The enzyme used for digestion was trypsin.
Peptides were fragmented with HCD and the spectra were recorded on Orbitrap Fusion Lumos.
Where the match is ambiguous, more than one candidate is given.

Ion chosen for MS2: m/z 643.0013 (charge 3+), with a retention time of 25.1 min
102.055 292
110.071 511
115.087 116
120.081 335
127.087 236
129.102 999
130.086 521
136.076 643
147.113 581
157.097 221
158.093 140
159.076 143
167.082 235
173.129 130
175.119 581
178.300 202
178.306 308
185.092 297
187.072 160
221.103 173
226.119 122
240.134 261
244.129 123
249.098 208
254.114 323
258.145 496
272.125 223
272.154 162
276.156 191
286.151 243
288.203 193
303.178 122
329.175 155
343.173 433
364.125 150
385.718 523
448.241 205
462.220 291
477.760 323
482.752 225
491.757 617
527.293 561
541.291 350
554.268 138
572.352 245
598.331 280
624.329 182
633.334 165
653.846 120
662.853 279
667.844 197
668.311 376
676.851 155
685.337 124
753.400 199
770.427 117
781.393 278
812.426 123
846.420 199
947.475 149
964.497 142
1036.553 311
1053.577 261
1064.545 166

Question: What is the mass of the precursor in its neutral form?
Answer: 1925.982 Da, the result of (m/z minus 1.00728) times 3.

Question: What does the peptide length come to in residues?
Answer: Peptide length = 17 residues.

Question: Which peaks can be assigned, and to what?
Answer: y1+ = 147.113, y2+ = 276.156, y4+ = 462.220, y8+ = 846.420, b4++ = 286.151, b5+ = 685.337, b5++ = 343.173, b7++ = 448.241, b8++ = 491.757, b9++ = 541.291, b11++ = 633.334, b12++ = 676.851, y1-H2O+ = 129.102, y1-NH3+ = 130.086, y2-H2O+ = 258.145, b4-NH3+ = 554.268, b5-NH3+ = 668.311, b6-NH3+ = 781.393, b8-H2O+ = 964.497, b8-H2O++ = 482.752, b9-NH3+ = 1064.545, b11-H2O++ = 624.329, b12-H2O++ = 667.844, internal PSS-H2O = 254.114, internal PSS = 272.125, immonium E = 102.055

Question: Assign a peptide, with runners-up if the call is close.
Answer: RREENLPSVPSSIGEEK
Estimated confidence: 99%

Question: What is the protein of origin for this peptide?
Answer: hydroxyacylglutathione hydrolase (O3P69_005610, A0AAW0UA64), residues 250 to 266.

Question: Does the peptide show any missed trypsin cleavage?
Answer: 2 left uncut: after R1 and R2.